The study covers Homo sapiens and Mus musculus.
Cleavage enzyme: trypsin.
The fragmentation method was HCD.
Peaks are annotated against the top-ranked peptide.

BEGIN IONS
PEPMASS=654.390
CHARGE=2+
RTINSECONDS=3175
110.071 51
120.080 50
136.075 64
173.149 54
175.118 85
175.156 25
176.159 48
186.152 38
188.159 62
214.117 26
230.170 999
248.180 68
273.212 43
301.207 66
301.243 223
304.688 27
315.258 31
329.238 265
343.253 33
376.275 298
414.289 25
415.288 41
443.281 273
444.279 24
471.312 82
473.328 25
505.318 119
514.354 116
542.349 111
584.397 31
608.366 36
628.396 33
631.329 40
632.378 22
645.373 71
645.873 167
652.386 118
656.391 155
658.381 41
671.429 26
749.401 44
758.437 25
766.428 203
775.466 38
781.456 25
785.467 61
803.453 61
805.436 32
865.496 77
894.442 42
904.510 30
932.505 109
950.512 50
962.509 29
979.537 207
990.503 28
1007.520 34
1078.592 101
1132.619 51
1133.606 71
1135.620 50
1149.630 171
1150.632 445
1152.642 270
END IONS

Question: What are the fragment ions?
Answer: 230.170 -> whole tag; 376.275 -> y1; 443.281 -> b2; 329.238 -> b1; 301.243 -> a1; 979.537 -> y6; 766.428 -> y4; 645.873 -> p-NH3^2; 656.391 -> b4; 505.318 -> y2; 652.386 -> y3; 514.354 -> a3; 542.349 -> b3; 932.505 -> b6; 865.496 -> y5; 803.453 -> b5; 120.080 -> F immonium; 749.401 -> y4-NH3; 415.288 -> a2; 775.466 -> a5; 628.396 -> a4; 904.510 -> a6; 962.509 -> y6-NH3; 214.117 -> NV internal

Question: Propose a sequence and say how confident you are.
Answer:
* [+229.1629]-VNVNFEK[+229.1629], almost certain

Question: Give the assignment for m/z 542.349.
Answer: m/z: 542.349 | Ion: b3 | Description: the first 3 residues (VNV), charge 1+

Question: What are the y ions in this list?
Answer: y1, y2, y3, y4, y5 and y6.